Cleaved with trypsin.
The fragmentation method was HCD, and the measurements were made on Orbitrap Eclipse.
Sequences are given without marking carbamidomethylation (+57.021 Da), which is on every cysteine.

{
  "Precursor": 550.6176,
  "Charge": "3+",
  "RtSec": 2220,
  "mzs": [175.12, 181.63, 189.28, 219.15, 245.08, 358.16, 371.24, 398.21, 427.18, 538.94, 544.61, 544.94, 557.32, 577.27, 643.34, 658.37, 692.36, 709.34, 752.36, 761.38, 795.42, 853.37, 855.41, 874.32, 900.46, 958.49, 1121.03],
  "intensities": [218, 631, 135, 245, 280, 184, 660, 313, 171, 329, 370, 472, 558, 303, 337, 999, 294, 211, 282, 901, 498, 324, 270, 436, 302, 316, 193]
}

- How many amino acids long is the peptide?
  Length: 13 residues.

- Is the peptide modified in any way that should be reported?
  Negative.

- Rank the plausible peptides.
  KSDFTLYHTWPVR - almost certain, 99%

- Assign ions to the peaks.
  175.12: y1
371.24: y3
398.21: y6^2
544.61: precursor-H2O^3
544.94: precursor-NH3^3
557.32: y4
658.37: y5
692.36: b6
709.34: y11-NH3^2
752.36: y12-H2O^2
761.38: y12^2
795.42: y6
855.41: b7
958.49: y7

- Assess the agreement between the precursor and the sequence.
  Expected m/z 550.6193; deviation -3.2 ppm.

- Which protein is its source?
  V-type proton ATPase catalytic subunit A (VMA1, P17255), residues 207 to 219.